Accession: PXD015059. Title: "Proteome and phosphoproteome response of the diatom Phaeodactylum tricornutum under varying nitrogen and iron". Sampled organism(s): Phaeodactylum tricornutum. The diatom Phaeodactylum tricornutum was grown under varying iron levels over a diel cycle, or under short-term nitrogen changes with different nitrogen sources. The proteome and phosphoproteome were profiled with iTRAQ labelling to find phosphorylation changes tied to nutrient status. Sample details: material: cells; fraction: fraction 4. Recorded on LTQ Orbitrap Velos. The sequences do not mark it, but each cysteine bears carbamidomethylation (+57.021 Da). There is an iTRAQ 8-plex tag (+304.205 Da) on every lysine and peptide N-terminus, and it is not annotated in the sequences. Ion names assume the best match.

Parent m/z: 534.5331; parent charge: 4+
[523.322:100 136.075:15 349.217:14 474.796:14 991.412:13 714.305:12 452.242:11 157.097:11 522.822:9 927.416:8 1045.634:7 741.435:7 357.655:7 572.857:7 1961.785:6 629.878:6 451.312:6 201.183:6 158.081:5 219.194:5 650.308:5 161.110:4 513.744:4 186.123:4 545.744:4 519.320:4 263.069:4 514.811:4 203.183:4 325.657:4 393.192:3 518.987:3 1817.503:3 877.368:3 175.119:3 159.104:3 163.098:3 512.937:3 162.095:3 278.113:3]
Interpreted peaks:
- y7(2+), 523.322
- Y immonium, 136.075
- y7(3+), 349.217
- y6(2+), 474.796
- b5, 991.412
- b3, 714.305
- b1, 452.242
- b5-CH4SO, 927.416
- y7, 1045.634
- y8(2+), 572.857
- y9(2+), 629.878
- b3-CH4SO, 650.308
- internal-M(+15.99)D, 263.069
- y7-NH3(2+), 514.811
- b4, 877.368
- y1, 175.119
- internal-YN, 278.113
Possible peptides:
1. M(+15.99)M(+15.99)DYNVPGGKLNR - 0.99
Modifications: oxidation on M1 and oxidation on M2; Calculated monoisotopic mass: 2134.1125 Da; Mass error: -4.3 ppm; Explained intensity: 67%; Stretches of unproven order: M2-D3, G8-N12